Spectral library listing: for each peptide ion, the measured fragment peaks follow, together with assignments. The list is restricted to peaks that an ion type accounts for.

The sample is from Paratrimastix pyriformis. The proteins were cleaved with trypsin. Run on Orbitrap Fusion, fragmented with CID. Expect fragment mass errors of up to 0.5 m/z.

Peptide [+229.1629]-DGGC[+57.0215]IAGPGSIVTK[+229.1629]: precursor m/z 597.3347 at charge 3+
376.37	495 (y1);
377.52	110 (y1 isotope);
402.32	53 (b2);
430.96	71 (b7++);
466.05	101 (y7++);
477.36	426 (y2);
478.33	105 (y2 isotope);
485.36	39 (y8-H2O++);
494.46	119 (y8++);
507.92	121 (b9++);
551.51	208 (b10++);
576.39	999 (y3);
577.40	271 (y3 isotope);
608.07	340 (b11++);
619.22	46 (b4);
648.38	44 (b12-H2O++);
657.61	703 (b12++);
689.44	66 (y4);
690.42	26 (y4 isotope);
708.15	702 (b13++);
732.40	107 (b5);
733.42	35 (b5 isotope);
803.41	258 (b6);
860.41	230 (b7);
861.52	146 (b7 isotope);
1083.58	72 (b10-H2O);
1101.68	21 (b10)
Match confidence: 99%

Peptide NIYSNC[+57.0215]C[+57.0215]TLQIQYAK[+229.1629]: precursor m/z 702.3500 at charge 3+
376.27	647 (y1);
391.22	153 (b3);
447.30	999 (y2);
448.26	282 (y2 isotope);
597.59	370 (y8++);
610.31	947 (y3);
611.42	383 (y3 isotope);
628.01	199 (b10++);
684.30	723 (b11++);
738.41	346 (y4);
748.53	293 (b12++ or y10-H2O++);
830.23	950 (b13++);
858.19	310 (y12++);
939.70	353 (y13++)
Match confidence: 99%

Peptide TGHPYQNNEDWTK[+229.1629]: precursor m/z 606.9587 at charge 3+
296.24	42 (b3);
332.23	97 (y3++);
375.16	33 (b4-H2O);
376.28	531 (y1);
377.33	21 (y1 isotope);
456.82	94 (b8++);
477.32	999 (y2);
511.39	23 (y6++);
512.67	153 (b9-NH3++ or b9-H2O++);
521.24	358 (b9++);
556.30	53 (b5);
568.26	38 (y7++);
578.69	564 (b10++);
600.95	97 (prec-H2O+++);
663.26	779 (y3);
671.81	813 (b11++);
722.32	313 (b12++);
753.59	117 (y10-H2O++);
760.39	55 (y4-H2O);
778.39	176 (y4);
798.24	31 (b7);
912.37	25 (b8);
913.39	17 (b8 isotope);
1041.54	88 (b9);
1042.61	20 (b9 isotope);
1156.54	136 (b10);
1157.50	39 (b10 isotope)
Match confidence: 99%